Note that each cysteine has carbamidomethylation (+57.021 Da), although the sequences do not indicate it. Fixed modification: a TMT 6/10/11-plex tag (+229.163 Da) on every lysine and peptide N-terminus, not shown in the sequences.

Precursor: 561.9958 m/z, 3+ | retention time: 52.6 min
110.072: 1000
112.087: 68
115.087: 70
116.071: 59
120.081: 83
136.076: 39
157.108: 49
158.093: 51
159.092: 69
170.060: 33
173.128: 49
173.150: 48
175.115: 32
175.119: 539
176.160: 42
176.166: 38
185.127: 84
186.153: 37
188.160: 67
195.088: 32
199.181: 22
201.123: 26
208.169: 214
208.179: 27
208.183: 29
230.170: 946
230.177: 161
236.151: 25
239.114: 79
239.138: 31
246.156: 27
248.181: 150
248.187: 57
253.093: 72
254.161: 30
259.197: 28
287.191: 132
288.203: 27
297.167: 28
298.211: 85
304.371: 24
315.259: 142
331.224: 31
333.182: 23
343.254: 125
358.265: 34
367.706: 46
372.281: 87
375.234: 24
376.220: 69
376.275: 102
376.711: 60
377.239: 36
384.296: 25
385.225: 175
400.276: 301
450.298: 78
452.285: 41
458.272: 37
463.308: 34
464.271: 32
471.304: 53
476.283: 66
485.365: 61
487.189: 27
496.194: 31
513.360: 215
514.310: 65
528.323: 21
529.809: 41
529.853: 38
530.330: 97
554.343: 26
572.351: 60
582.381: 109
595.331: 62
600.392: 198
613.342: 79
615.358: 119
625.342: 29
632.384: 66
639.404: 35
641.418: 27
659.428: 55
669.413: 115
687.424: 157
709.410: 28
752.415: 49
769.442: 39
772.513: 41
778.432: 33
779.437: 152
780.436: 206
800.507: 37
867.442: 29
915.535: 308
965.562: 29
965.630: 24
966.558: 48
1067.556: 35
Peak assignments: y1 = 175.119; y2 = 331.224; y5 = 632.384; y6 = 769.442; y6++ = 385.225; b1 = 287.191; b2 = 400.276; b3 = 513.360; b4 = 600.392; b5 = 687.424; b6 = 800.507; b7 = 915.535; y1-H2O = 157.108; y1-NH3 = 158.093; y4-NH3 = 514.310; y5-NH3 = 615.358; y6-NH3 = 752.415; y6-H2O++ = 376.220; y6-NH3++ = 376.711; y7-NH3 = 867.442; y9-NH3 = 1067.556; b4-H2O = 582.381; b5-H2O = 669.413; a1 = 259.197; a2 = 372.281; a3 = 485.365; a5 = 659.428; a6 = 772.513; int. LS-CO = 173.128; int. LS = 201.123; int. HT = 239.114; int. DH = 253.093; int. TSIR = 458.272; immonium H = 110.072; immonium R-NH3 = 112.087; intact tag = 230.170
Best candidate: GLLSSLDHTSIRR
Confidence in the match: high
Modifications: only the fixed ones | Calculated monoisotopic mass: 1682.9631 Da | Precursor mass error: +1.5 ppm | Matched intensity: 60% | Bonds covered: 10 of 12 | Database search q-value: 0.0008 | Measured neutral mass: 1682.966 Da

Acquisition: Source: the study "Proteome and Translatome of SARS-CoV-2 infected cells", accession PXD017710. The origin of the sample is Homo sapiens. Recorded for this sample: run type: fraction series; material: cells; fraction: 8. Proteolysis: trypsin. Measured on Q Exactive HF (HCD).